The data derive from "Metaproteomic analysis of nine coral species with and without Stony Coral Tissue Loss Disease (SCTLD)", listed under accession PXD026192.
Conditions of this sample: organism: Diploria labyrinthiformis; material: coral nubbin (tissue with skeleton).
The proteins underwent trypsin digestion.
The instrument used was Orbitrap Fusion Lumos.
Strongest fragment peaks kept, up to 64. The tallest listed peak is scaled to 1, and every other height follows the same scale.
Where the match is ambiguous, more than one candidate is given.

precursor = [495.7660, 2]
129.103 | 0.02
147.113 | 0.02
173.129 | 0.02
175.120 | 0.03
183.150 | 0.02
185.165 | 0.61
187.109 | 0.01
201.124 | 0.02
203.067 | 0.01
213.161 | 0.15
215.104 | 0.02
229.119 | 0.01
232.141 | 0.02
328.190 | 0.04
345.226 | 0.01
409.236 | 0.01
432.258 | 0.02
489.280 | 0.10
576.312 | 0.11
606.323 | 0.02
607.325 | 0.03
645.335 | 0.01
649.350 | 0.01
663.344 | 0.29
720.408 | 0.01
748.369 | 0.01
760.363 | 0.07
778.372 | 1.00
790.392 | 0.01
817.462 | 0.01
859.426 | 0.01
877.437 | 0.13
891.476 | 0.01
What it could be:
1. IVDSSGSIGR (near certain)
Precursor error: +3.3 ppm | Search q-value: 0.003 | Peptide ends: one end was not made by the enzyme
Explained peaks: 778.37 [y8] | 185.17 [a2] | 663.34 [y7] | 213.16 [b2] | 877.44 [y9] | 576.31 [y6] | 489.28 [y5] | 760.36 [y8-H2O] | 328.19 [b3] | 175.12 [y1] | 201.12 [int. SI] | 232.14 [y2] | 173.13 [int. SI-CO] | 432.26 [y4] | 215.10 [int. VD] | 645.34 [y7-H2O] | 859.43 [y9-H2O] | 187.11 [int. VD-CO] | 203.07 [int. DS] | 345.23 [y3]